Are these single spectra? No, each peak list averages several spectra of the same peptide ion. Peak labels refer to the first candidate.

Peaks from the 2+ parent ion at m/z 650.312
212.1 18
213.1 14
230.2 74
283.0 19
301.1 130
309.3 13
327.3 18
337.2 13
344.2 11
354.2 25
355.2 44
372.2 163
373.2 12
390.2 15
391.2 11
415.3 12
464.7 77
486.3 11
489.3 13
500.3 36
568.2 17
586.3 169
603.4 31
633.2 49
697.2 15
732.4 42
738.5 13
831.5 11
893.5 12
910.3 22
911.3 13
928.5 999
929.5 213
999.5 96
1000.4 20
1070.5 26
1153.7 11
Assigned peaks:
y_3 +NEK	390.2
y_4 +V	489.3
y_5 +N	603.4
y_6 +E	732.4
y_8 +PV	928.5
y_8++	464.7
y_9 +A	999.5
y_9++	500.3
y_10 +A	1070.5
b_2 +DN	230.2
b_3 +A	301.1
b_4 +A	372.2
b_9	910.3
y_5-NH3	586.3
b_4-H2O	354.2
b_4-NH3	355.2
b_9 13C	911.3
y_8 13C	929.5
y_9 13C	1000.4
Rank 1: DNAAPVENVNEK (confidence 99%)
Modified residues: none
Calculated monoisotopic mass: 1298.6103 Da
Bonds covered: 7 of 11
Source protein: Eukaryotic translation initiation factor 4 gamma (tif471, Q10475)
Taxon: Schizosaccharomyces pombe

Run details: Sample source (organism): Schizosaccharomyces pombe. Fragmentation = CID. Fragment m/z values are accurate only to about 0.5.